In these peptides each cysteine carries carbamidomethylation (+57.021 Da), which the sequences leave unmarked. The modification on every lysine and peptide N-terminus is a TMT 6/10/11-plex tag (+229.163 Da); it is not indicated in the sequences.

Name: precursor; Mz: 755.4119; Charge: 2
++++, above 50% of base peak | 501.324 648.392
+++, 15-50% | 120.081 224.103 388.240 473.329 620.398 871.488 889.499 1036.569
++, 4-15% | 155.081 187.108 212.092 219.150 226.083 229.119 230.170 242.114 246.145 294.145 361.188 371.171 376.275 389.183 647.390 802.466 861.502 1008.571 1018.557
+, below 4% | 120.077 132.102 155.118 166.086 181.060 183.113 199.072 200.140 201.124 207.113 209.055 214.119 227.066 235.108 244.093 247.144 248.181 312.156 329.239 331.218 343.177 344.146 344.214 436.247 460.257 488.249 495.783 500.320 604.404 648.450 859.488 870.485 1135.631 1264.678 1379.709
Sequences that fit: {"TGLFPGSFVENI": "99%"}
Elemental formula: C68[13C]4H109N14[15N]O20
Theoretical neutral mass: 1508.8078 Da
Error: +1.0 ppm
Explained intensity: 84%
Order not fixed by the main ion series: P5-G6
Fragment matches: 648.392 b4, 501.324 b3, 120.081 immonium F, 889.499 b7, 871.488 b7-H2O, 620.398 a4, 224.103 internal-PGS-H2O, 1036.569 b8, 473.329 a3, 388.240 b2, 1008.571 a8, 229.119 y2-NH3, 230.170 tag ion, 802.466 b6, 242.114 internal-PGS, 861.502 a7, 246.145 y2, 1018.557 b8-H2O, 389.183 internal-FPGS, 219.150 internal-FV-CO, 226.083 internal-EN-H2O, 155.081 internal-PG, 331.218 b1, 132.102 y1, 1135.631 b9, 247.144 internal-FV, 235.108 internal-SF, 207.113 internal-SF-CO, 244.093 internal-EN, 1264.678 b10, 488.249 internal-PGSFV

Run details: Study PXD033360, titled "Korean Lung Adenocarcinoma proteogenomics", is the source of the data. Sample source (organism): Homo sapiens. Sample details: material: lung tissue; clinical group: never-smoker lung adenocarcinoma without EGFR or ALK alteration; extract: tryptic peptides, high-pH reversed-phase fraction, global proteome; fraction: 10. The digest was prepared with trypsin. Fragmentation was carried out by HCD, with Q Exactive as the instrument.